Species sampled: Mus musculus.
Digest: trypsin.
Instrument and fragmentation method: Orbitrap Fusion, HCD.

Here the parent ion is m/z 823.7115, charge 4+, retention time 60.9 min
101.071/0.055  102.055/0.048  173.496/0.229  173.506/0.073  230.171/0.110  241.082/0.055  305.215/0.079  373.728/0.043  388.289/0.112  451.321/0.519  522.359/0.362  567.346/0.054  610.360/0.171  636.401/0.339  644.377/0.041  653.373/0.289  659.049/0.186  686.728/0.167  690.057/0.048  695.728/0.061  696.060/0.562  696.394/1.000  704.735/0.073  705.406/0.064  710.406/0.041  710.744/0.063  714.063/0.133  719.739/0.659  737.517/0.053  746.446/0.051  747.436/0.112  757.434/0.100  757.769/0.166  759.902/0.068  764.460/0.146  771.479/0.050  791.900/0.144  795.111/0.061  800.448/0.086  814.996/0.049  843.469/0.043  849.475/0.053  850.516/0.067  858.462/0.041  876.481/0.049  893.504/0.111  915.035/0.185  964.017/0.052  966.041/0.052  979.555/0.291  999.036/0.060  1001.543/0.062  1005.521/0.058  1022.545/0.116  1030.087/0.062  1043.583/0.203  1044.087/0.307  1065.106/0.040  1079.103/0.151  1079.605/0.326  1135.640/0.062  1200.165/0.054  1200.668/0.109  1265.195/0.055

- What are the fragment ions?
  y_1 +K(+304.21) 451.321, y_2 +A 522.359, y_3 +N 636.401, y_4 +Q 764.460, y_5 +E 893.504, y_6 +E 1022.545, y_7 +L 1135.640, b_1 +(+304.21)-K(+304.21) 737.517, b_5^2 771.479, b_6^2 +S 814.996, b_7^2 +A 850.516, b_7^3 567.346, b_8^2 +E 915.035, b_8^3 610.360, b_9^2 +E 979.555, b_9^3 653.373, b_10^2 +Q 1043.583, b_10^3 696.060, b_11^2 +A 1079.103, b_11^3 719.739, b_12^3 +L 757.434, b_13^2 +E 1200.165, b_13^3 800.448, b_14^3 +E 843.469, y_4-H2O 746.446, y_4-NH3 747.436, y_5-NH3 876.481, y_6-NH3 1005.521, immonium Q 101.071, immonium E 102.055, cleaved tag 305.215, b_10^3+i 696.394, b_12^3+i 757.769, b_10^2+i 1044.087, b_11^2+i 1079.605, b_13^2+i 1200.668

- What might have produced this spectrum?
  (+304.21)-K(+304.21)K(+304.21)EENSAEEQALEEQNAK(+304.21)
Match confidence: 99%
Other candidates: nothing close

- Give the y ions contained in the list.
  y1, y2, y3, y4, y5, y6 and y7.

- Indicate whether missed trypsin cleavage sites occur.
  2 left uncut: after K1 and K2.

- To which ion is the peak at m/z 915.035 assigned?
  That's b_8^2 at m/z 915.035, in other words the first 8 residues (KKEENSAE), charge 2+.